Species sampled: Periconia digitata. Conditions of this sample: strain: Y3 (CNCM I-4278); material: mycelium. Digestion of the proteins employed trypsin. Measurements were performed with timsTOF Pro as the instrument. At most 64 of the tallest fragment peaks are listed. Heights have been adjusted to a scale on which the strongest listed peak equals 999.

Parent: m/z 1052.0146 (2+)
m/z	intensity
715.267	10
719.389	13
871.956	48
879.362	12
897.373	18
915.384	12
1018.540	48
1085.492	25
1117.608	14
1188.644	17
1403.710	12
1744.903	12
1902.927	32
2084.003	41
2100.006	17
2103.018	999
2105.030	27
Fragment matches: y7 (719.389); y10 (1018.540); y11 (1117.608); y12 (1188.644); y18++ (871.956); y19 (1902.927); b7 (715.267); b9 (915.384); b11 (1085.492); b9-H2O (897.373); p (2103.018)
Suggested sequence: EAC[Carbamidomethyl]PGAETVAVGELGTIAETK (0.90)
Modifications: carbamidomethylation on C3
Formula: C88H147N23O34S
Theoretical neutral mass: 2102.0202 Da
Precursor error: -2.6 ppm
Cleavages seen: 7 of 20
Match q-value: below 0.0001
From protein: Short chain dehydrogenase (PDIGIT_LOCUS4253, A0A9W4U831)
Protein positions: 45-65
Taxon: Periconia digitata
Neutral mass: 2102.015 Da
Order not fixed by the main ion series: E1-A2, P4-E7, T8-V9, G12-L14, G15-K21